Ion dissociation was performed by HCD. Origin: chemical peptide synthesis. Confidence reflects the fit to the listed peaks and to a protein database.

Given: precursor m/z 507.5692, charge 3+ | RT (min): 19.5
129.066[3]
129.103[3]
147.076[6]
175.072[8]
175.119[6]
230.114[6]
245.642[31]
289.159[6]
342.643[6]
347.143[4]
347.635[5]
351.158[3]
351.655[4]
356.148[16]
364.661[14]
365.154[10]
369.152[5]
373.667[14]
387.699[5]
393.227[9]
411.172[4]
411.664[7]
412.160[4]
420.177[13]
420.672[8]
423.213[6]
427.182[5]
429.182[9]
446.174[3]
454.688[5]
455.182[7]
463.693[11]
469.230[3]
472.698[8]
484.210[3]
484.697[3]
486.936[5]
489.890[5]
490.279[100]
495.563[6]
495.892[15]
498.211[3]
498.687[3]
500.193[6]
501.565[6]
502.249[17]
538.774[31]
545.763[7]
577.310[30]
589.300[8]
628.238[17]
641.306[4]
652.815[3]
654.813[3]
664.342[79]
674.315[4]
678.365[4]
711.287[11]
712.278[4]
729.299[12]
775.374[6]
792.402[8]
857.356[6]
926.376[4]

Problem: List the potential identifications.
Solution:
#1 SSGHMQTQSSPFAR, 99%

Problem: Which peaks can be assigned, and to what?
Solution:
a2	147.076
b2	175.072
y1	175.119
internal QT	230.114
y4++	245.642
y5++	289.159
b7-H2O++	356.148
b7++	365.154
b4	369.152
y7-H2O++	387.699
y3	393.227
b8-H2O++	420.177
b8-NH3++	420.672
b8++	429.182
b9-H2O++	463.693
b9++	472.698
y4	490.279
internal HMQT	498.211
b5	500.193
precursor-H2O+++	501.565
y9-H2O++	502.249
y5	577.310
y6	664.342
b7-H2O	711.287
b7-NH3	712.278
b7	729.299
y7-NH3	775.374
y7	792.402
b8	857.356
b9-H2O	926.376

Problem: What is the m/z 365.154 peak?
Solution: m/z 365.154 is labelled b7++, which refers to the first 7 residues (SSGHMQT), charge 2+.

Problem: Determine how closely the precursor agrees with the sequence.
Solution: Calculated m/z 507.5685 implies an error of +1.3 ppm.